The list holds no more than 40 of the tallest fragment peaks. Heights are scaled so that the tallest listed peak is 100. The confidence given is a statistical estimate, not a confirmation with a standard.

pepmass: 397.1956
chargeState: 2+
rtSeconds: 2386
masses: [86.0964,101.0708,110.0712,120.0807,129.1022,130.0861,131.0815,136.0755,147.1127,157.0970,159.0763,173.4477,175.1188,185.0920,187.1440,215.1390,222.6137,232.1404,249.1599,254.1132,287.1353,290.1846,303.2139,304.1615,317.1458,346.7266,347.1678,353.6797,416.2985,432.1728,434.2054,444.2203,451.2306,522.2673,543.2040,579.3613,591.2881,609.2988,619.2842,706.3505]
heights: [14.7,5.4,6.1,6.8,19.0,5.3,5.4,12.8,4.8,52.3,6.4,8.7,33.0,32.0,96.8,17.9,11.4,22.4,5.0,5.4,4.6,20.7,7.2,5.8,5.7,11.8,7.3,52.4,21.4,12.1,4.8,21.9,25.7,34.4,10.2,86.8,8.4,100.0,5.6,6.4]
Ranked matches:
1. SPSAFER	confident, 99%
Modified residues: none; Elemental formula: C34H52N10O12; Matched intensity: 47%; Observed mass: 792.377 Da
Interpreted peaks:
- F immonium, 120.08
- SA-CO internal, 131.08
- a2, 157.10
- SA internal, 159.08
- y1, 175.12
- b2, 185.09
- b3-H2O, 254.11
- y2-NH3, 287.14
- y2, 304.16
- y6^2, 353.68
- y3-NH3, 434.21
- y3, 451.23
- y4, 522.27
- y5-H2O, 591.29
- y5, 609.30
- y6, 706.35

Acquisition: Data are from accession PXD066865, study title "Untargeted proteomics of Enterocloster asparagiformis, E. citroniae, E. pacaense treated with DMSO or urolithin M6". The sample: material: cell lysate; treatment: vehicle (DMSO); time: 4 h. The sample was digested using trypsin. Tandem mass spectra were obtained on Orbitrap Fusion.